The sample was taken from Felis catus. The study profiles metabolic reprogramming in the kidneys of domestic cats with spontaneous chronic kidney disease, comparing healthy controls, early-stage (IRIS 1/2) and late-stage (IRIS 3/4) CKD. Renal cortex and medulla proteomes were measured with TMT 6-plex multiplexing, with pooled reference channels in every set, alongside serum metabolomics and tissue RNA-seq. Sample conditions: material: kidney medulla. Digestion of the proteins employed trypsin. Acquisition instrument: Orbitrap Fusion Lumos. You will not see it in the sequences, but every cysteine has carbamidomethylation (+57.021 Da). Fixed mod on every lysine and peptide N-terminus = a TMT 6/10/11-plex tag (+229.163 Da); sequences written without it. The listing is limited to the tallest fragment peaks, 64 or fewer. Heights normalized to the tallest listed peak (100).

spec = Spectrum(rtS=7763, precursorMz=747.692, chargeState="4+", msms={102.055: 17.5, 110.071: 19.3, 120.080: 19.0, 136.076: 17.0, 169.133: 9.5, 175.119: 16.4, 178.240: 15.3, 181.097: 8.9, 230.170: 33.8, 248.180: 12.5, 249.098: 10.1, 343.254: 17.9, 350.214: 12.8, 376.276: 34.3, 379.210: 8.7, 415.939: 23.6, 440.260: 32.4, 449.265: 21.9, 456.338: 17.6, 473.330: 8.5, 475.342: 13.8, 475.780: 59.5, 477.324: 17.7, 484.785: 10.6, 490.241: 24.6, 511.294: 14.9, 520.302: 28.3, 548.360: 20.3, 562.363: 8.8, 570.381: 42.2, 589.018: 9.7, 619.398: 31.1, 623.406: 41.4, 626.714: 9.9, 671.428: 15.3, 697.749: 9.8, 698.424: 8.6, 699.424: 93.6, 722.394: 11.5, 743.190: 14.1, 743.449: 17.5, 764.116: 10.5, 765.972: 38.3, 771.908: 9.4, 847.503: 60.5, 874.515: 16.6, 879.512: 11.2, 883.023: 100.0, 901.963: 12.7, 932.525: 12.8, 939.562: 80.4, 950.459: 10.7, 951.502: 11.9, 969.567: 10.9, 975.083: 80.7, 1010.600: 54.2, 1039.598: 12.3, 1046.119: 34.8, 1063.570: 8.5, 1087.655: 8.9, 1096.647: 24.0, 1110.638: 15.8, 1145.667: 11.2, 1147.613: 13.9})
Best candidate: IINEPTAAAIAYGLDKKVGAER
ID confidence: confident, 99%
Modifications: only the fixed ones
Molecular formula: C126[13C]12H230N31[15N]3O38
Calculated mass: 2986.7424 Da
Intensity explained: 60%
Backbone bonds with an ion: 14 of 21
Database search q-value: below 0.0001
From protein: Heat shock protein family A (Hsp70) member 8 (HSPA8, A0ABI7YYV4)
Position in protein: 181-202
Assignments:
  883.023 y12++
  699.424 b4
  975.083 y14++
  939.562 y13++
  847.503 y11++
  1010.600 y15++
  570.381 b3
  623.406 y7++
  765.972 y10++
  1046.119 y16++
  230.170 tag ion
  1096.647 y17++
  415.939 y7+++
  343.254 b1
  456.338 b2
  102.055 immonium E
  136.076 immonium Y
  874.515 y12-NH3++
  175.119 y1
  1110.638 b9
  671.428 a4
  743.190 precursor-H2O++++
  1039.598 b8
  879.512 b6-H2O
  626.714 y13+++
  697.749 y16+++
  589.018 y12+++